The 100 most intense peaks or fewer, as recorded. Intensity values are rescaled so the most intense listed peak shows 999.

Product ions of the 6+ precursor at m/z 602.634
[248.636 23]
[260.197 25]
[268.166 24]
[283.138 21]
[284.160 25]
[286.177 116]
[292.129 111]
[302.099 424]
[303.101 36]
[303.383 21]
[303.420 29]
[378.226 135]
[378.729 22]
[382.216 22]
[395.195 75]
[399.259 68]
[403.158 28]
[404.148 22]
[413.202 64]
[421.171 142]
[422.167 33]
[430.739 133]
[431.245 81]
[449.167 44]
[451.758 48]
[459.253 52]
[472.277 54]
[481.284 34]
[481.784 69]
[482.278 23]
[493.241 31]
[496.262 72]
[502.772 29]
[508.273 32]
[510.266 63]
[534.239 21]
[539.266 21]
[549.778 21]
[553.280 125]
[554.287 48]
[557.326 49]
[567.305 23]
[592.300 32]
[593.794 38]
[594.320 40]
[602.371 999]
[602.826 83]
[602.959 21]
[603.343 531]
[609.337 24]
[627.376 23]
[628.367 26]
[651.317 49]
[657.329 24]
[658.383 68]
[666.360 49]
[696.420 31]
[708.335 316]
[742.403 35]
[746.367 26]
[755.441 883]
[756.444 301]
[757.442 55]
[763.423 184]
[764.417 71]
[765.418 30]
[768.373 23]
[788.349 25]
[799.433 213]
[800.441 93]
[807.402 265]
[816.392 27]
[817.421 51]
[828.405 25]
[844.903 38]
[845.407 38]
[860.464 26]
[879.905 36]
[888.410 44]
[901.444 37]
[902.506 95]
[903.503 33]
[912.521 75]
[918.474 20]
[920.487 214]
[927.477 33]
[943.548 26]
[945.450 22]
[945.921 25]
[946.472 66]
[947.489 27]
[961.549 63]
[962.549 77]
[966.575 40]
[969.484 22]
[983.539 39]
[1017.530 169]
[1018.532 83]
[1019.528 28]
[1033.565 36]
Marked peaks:
y4 2+ 248.64
y7 2+ 382.22
b4-H2O 413.20
y8 2+ 430.74
y8 2+ 13C 431.25
y9 2+ 459.25
y4 496.26
y10 2+ 502.77
y5 553.28
y5 13C 554.29
b12-H2O 2+ 657.33
y6 666.36
y7 763.42
y8 860.46
Match: ESLTLPSHSLEHLGPPHGGGGGGGSNSSSGPPLGPSHR
Estimated probability: 0.60
Close rivals: none of these (0.40)
Precursor neutral mass: 3609.760 Da

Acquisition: The origin of the sample is Homo sapiens. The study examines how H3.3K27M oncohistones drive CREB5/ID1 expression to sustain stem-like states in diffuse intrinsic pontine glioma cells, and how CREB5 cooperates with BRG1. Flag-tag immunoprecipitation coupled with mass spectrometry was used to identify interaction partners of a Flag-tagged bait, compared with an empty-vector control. Conditions of this sample: material: anti-Flag immunoprecipitate from whole-cell lysate; extract: Flag affinity pull-down, SDS-PAGE gel bands. The proteins had been digested by trypsin. MS instrument: Q Exactive HF | fragmentation: HCD.